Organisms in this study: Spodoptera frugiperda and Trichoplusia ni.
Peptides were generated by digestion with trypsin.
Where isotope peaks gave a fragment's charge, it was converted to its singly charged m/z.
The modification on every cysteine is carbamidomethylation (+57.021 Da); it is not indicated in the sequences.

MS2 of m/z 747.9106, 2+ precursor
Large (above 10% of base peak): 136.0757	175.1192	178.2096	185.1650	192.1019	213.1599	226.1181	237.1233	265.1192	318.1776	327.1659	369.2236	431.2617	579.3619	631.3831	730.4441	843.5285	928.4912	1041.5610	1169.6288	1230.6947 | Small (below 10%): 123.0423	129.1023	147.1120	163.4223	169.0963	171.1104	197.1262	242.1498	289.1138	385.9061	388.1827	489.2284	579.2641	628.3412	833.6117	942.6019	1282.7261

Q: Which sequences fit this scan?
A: YTSSNVIVSLIGNK - very high, 99%

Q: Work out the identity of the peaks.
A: y1-H2O (129.1023); immonium Y (136.0757); y1 (147.1120); a2 (237.1233); b2 (265.1192); internal-SSN (289.1138); y3 (318.1776); internal-SSNV (388.1827); y4 (431.2617); y6 (631.3831); y7 (730.4441); y8 (843.5285); y9 (942.6019); y12 (1230.6947)

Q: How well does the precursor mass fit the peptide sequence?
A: The deviation from the calculated m/z of 747.9118 is -1.5 ppm.

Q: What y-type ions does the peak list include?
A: y1, y3, y4, y6, y7, y8, y9 and y12.